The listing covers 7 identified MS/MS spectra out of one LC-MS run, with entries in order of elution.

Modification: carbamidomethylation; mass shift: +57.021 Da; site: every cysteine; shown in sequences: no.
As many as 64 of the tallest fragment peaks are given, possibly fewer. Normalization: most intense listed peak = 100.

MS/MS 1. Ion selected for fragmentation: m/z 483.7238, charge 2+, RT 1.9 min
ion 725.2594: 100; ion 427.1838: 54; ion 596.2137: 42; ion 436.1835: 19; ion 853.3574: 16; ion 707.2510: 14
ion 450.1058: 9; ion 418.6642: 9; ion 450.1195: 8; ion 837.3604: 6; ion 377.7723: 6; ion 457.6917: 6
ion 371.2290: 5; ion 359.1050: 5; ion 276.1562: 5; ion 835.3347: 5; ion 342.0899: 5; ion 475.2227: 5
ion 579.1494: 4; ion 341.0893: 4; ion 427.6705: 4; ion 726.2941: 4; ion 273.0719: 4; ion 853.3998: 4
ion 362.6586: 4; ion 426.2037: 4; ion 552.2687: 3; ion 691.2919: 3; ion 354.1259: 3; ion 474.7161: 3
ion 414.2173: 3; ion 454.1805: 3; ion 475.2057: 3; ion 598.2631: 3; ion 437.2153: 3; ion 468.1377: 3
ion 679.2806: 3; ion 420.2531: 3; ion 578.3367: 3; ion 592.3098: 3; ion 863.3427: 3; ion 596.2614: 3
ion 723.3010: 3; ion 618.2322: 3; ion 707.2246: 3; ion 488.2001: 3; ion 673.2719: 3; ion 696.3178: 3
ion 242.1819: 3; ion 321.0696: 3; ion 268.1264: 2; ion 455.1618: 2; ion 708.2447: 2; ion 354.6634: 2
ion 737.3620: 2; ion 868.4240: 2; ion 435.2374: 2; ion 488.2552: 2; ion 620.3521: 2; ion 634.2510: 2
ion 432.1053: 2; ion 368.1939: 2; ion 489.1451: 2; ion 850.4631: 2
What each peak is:
y2: 276.1562
y3: 436.1835
y4: 596.2137
y5: 725.2594
y6: 853.3574
y6^2: 427.1838
b2: 242.1819
b3: 371.2290
b5: 691.2919
y5-H2O: 707.2510
y5-NH3: 708.2447
y5-H2O^2: 354.1259
y6-H2O: 835.3347
y6-NH3^2: 418.6642
b5-H2O: 673.2719
p-H2O^2: 474.7161
p-NH3^2: 475.2057
int CC: 321.0696
ID: LKECCEK
Match confidence: 0.95
Not ruled out: nothing close

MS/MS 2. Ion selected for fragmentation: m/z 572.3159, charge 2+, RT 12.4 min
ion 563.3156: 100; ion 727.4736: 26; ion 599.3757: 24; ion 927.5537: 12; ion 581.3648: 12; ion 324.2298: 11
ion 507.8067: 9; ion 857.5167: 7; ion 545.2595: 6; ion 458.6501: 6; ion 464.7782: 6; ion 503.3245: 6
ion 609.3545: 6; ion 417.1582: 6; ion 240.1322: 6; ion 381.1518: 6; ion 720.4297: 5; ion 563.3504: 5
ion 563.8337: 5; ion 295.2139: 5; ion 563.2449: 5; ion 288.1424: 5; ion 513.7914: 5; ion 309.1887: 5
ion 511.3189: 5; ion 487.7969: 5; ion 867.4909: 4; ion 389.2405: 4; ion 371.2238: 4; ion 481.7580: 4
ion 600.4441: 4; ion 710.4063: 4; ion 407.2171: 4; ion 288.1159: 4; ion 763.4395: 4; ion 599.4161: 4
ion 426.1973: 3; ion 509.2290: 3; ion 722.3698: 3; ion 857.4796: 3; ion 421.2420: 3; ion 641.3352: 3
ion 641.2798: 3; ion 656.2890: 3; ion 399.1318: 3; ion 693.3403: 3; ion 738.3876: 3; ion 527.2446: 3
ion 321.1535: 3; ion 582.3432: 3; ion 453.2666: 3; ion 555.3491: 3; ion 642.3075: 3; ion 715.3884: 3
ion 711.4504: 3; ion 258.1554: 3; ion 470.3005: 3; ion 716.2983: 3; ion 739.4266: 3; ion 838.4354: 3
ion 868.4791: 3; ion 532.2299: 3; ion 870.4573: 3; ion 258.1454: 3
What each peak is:
y4: 389.2405
y6: 599.3757
b4: 545.2595
b5: 642.3075
b7: 868.4791
y3-H2O: 258.1454
y4-H2O: 371.2238
y6-H2O: 581.3648
b4-H2O: 527.2446
p-H2O^2: 563.3156
int IPL: 324.2298
ID: YHMIPLISGI
Match confidence: 0.90
Not ruled out: nothing close

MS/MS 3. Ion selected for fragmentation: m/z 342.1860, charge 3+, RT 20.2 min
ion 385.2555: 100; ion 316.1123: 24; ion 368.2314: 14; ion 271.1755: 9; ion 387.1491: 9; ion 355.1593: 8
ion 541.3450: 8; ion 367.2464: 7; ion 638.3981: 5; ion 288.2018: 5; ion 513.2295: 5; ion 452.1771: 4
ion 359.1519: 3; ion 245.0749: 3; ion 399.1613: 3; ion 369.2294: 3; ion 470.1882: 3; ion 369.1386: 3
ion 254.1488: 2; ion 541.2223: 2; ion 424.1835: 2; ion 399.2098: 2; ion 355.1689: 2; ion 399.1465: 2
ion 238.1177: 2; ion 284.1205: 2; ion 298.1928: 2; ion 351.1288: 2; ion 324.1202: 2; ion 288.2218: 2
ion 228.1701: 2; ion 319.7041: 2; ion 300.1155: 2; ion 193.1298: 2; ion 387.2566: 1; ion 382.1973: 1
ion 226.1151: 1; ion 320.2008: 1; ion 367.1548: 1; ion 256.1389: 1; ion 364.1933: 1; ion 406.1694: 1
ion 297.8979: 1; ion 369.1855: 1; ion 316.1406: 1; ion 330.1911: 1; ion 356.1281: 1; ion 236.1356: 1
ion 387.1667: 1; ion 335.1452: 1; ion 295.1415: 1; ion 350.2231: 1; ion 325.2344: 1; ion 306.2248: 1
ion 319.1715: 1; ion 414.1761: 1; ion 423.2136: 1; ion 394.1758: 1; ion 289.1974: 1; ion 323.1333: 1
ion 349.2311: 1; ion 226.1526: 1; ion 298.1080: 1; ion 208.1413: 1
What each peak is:
y2: 288.2018
y3: 385.2555
y3^2: 193.1298
y5: 541.3450
y5^2: 271.1755
y6: 638.3981
y6^2: 319.7041
b3: 316.1123
b4: 387.1491
b6: 541.2223
y3-H2O: 367.2464
y3-NH3: 368.2314
b4-H2O: 369.1386
a4: 359.1519
a6: 513.2295
int ED: 245.0749
int PGV: 254.1488
int DAP: 284.1205
ID: AEDAPGVPLR
Match confidence: 0.99
Not ruled out: nothing close

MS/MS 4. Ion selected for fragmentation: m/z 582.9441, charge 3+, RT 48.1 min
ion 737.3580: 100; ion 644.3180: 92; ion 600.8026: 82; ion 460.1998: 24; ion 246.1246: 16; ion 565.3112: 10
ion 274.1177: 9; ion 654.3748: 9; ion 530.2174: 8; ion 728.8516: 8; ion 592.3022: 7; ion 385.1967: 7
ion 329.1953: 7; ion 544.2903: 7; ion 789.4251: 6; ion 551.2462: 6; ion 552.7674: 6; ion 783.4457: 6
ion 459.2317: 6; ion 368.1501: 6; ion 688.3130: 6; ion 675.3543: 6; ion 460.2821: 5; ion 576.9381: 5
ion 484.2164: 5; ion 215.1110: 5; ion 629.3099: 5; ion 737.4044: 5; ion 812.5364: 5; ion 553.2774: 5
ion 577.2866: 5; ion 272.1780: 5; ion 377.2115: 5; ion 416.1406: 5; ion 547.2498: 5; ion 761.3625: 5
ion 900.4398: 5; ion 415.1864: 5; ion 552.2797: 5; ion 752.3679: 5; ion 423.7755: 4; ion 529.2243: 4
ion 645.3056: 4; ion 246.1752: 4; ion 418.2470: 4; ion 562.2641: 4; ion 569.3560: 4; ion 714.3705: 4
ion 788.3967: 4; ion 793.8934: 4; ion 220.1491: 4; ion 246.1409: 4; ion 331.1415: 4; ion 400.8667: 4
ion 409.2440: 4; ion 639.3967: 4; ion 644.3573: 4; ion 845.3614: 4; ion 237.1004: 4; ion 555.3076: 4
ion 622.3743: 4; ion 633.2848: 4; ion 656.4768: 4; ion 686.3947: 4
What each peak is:
y3: 329.1953
y8^2: 459.2317
y9^2: 552.2797
y10^2: 600.8026
y11^2: 644.3180
y12^2: 737.3580
y13^2: 793.8934
b2: 274.1177
b3: 460.1998
y2-NH3: 215.1110
y5-NH3: 555.3076
y6-NH3: 654.3748
y7-NH3^2: 385.1967
y8-NH3: 900.4398
y12-NH3^2: 728.8516
b4-H2O: 529.2243
a2: 246.1246
p-H2O^3: 576.9381
ID: CLWSPWMDVSRPGR
Match confidence: 0.99
Not ruled out: nothing close

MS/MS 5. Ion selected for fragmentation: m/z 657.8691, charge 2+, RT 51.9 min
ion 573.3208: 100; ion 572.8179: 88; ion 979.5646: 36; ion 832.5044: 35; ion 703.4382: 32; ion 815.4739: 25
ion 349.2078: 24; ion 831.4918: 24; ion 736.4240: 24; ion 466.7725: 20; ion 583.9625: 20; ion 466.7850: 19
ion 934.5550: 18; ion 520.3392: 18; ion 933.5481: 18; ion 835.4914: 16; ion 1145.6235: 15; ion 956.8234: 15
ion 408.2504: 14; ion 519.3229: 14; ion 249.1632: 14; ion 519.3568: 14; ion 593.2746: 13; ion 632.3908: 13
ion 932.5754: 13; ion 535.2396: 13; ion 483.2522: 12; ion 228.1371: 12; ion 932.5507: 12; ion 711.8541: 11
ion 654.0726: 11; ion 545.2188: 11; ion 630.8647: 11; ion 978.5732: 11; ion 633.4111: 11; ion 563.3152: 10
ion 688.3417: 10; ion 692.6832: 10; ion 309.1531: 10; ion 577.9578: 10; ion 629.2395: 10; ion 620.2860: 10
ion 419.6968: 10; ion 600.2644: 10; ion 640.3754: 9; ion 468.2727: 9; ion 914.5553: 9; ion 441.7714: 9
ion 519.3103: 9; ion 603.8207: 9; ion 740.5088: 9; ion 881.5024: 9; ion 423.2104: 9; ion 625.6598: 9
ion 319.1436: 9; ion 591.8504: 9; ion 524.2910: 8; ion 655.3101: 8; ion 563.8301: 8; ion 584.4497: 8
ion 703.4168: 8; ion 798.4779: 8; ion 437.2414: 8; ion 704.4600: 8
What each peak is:
y6: 736.4240
y7: 835.4914
y8: 932.5507
y8^2: 466.7725
y9^2: 524.2910
y10^2: 572.8179
y10^2 M+1: 573.3208
ID: GLPDPVLYLAEK
Match confidence: 0.90
Not ruled out: nothing close
Further peaks fit a co-eluting peptide: TSFFQALGITTK (2+, m/z 657.36): y3 349.2078, y5 519.3103, y7 703.4382, y8 831.4918

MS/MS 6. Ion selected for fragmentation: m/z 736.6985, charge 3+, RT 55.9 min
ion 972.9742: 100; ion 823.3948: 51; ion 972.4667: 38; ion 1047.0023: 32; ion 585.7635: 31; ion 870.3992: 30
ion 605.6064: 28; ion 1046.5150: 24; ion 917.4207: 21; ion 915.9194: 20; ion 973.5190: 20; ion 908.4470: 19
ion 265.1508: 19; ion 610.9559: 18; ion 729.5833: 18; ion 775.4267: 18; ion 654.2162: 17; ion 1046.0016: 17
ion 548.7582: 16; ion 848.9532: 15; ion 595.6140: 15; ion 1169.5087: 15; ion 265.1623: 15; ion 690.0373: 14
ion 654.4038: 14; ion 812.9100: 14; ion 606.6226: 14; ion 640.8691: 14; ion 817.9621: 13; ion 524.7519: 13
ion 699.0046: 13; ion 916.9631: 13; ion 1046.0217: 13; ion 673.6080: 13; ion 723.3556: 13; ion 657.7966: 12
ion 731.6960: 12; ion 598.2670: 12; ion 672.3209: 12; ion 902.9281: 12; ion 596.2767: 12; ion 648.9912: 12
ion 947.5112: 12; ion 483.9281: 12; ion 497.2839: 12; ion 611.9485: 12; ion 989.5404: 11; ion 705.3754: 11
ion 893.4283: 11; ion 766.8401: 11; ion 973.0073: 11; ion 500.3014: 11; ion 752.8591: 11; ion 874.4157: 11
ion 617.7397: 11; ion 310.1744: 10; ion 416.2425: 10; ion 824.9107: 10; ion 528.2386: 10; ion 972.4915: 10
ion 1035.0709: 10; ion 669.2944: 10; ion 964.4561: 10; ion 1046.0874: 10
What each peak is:
y2: 265.1508
b8: 870.3992
b11: 1169.5087
b16^2: 915.9194
b17^2: 972.4667
b18^2: 1046.0016
ID: KPAMAPCNPSDPHQLWLFV
Match confidence: 0.90
Not ruled out: nothing close

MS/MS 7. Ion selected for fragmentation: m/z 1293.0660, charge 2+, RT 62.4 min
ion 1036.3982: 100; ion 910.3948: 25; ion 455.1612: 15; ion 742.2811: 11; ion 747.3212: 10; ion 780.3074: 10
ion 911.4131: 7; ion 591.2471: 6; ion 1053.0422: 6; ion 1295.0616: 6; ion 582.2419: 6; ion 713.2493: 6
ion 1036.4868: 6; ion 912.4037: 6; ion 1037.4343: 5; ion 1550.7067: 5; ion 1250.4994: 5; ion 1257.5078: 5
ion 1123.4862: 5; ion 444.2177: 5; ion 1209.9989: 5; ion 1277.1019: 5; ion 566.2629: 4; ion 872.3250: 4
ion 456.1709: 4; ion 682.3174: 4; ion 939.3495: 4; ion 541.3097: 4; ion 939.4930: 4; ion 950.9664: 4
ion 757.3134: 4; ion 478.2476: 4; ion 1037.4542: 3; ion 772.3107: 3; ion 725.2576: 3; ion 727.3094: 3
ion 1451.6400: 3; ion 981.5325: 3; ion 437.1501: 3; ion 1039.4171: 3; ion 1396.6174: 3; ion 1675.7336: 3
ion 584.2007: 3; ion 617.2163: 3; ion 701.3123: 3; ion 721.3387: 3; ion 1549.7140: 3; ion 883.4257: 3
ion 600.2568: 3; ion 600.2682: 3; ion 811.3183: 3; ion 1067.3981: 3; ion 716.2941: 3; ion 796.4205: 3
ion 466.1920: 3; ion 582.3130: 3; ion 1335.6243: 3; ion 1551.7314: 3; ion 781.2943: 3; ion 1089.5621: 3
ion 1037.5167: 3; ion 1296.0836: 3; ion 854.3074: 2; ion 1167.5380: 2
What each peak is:
y3: 455.1612
y4: 584.2007
y5: 713.2493
y7: 939.3495
y8: 1036.3982
y10: 1250.4994
y14: 1675.7336
b5: 600.2568
b6: 747.3212
b7: 910.3948
b11: 1335.6243
b13: 1549.7140
y3-H2O: 437.1501
b5-H2O: 582.2419
b13 M+1: 1550.7067
ID: GVPWCFYPNTIDVPPEEECEF
Match confidence: 0.90
Not ruled out: nothing close

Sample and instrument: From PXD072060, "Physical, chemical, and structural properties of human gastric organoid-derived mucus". The study's record names Homo sapiens and Sus scrofa domesticus. The sample was digested using trypsin. The data come from Bruker Daltonics timsTOF series.